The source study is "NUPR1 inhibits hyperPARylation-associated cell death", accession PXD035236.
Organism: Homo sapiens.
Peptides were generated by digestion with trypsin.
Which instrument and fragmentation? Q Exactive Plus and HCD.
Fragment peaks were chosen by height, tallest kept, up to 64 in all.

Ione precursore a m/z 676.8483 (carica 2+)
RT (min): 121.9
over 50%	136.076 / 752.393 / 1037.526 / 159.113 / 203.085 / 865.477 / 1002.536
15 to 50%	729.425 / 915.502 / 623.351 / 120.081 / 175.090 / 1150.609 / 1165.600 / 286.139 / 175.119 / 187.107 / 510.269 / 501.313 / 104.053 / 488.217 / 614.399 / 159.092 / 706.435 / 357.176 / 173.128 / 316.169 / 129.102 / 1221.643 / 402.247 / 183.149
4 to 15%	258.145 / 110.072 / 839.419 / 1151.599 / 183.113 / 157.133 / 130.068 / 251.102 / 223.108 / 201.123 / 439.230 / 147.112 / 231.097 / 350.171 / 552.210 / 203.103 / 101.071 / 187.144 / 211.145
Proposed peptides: {"MALD(+57.02)IEIATYR": 0.90}
PTMs: carbamidomethylation on D4
Formula: C59H97N15O19S
Mass error: +1.1 ppm
Backbone bonds with an ion: 9 of 10
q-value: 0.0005
Observed mass: 1351.682 Da
Residues the ladder does not order: T9-Y10
What each peak is: 104.053 -> imm(M); 136.076 -> imm(Y); 175.090 -> a2; 175.119 -> y1; 203.085 -> b2; 258.145 -> internal LD(+57.02)-CO; 286.139 -> internal LD(+57.02); 316.169 -> b3; 357.176 -> internal ALD(+57.02); 439.230 -> y3; 488.217 -> b4; 510.269 -> y4; 623.351 -> y5; 752.393 -> y6; 865.477 -> y7; 1037.526 -> y8; 1150.609 -> y9; 1221.643 -> y10